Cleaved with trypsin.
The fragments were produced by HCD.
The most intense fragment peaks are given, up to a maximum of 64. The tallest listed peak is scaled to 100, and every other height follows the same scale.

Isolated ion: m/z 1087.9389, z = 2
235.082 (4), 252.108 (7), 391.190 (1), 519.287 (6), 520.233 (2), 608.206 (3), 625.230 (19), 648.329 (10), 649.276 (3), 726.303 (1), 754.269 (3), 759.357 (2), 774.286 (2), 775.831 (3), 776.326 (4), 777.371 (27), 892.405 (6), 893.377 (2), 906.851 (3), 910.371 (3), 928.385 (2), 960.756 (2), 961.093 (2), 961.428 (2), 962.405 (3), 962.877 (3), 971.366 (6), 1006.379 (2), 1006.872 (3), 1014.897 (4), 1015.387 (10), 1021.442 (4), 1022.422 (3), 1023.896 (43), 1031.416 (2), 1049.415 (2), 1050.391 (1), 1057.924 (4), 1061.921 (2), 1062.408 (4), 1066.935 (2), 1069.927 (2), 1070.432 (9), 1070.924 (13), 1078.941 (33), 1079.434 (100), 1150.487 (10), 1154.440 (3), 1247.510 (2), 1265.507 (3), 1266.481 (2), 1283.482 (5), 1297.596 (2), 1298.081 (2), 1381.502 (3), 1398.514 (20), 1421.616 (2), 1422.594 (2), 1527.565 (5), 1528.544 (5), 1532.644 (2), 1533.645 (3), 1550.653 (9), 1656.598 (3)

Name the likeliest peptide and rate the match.
- NHSGNDERDEEDEERESK | fairly confident

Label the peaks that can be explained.
519.287 [y4], 648.329 [y5], 777.371 [y6], 892.405 [y7], 1021.442 [y8], 1150.487 [y9], 1265.507 [y10], 1421.616 [y11], 1550.653 [y12], 775.831 [y12(2+)], 252.108 [b2], 625.230 [b6], 754.269 [b7], 910.371 [b8], 1154.440 [b10], 1283.482 [b11], 1398.514 [b12], 1527.565 [b13], 1656.598 [b14], 906.851 [b15(2+)], 971.366 [b16(2+)], 1014.897 [b17(2+)], 759.357 [y6-18], 1247.510 [y10-18], 1532.644 [y12-18], 1533.645 [y12-17], 235.082 [b2-17], 608.206 [b6-17], 1381.502 [b12-17], 1006.379 [b17-17(2+)], 1078.941 [p-18(2+)], 1079.434 [p-17(2+)], 776.326 [y12(2+)+i]

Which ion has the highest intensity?
m/z 1079.434 represents p-17(2+), namely the whole peptide after loss of ammonia.

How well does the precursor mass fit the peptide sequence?
From the calculated m/z, 1087.9445, an error of -5.1 ppm follows.